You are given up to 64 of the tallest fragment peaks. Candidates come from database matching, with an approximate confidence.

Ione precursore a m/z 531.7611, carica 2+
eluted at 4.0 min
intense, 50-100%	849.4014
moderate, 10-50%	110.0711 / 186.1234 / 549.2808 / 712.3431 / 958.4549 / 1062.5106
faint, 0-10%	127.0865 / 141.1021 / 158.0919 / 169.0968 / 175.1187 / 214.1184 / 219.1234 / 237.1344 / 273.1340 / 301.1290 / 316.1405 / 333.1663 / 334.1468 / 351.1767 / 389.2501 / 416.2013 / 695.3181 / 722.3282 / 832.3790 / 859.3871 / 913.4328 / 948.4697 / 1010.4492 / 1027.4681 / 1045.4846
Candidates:
- NVHYC(cam)TLR (99%)
PTMs: carbamidomethylation on C5; Molecular formula: C45H71N15O13S; Calculated mass: 1061.5076 Da; Backbone bonds with an ion: 6 of 7; Measured neutral mass: 1061.508 Da
Ion assignments: imm H = 110.0711, y1-NH3 = 158.0919, y1 = 175.1187, a2 = 186.1234, b2 = 214.1184, VH internal = 237.1344, HY-CO internal = 273.1340, HY internal = 301.1290, b3-H2O = 333.1663, b3-NH3 = 334.1468, b3 = 351.1767, y3 = 389.2501, y6-H2O^2+ = 416.2013, y4 = 549.2808, y5-NH3 = 695.3181, y5 = 712.3431, y6-NH3 = 832.3790, y6 = 849.4014, y7 = 948.4697, parent = 1062.5106

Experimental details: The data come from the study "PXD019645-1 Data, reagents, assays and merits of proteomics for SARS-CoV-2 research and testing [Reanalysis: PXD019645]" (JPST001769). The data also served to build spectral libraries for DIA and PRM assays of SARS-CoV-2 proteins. Proteins were digested with trypsin. Which instrument? Orbitrap Fusion Lumos.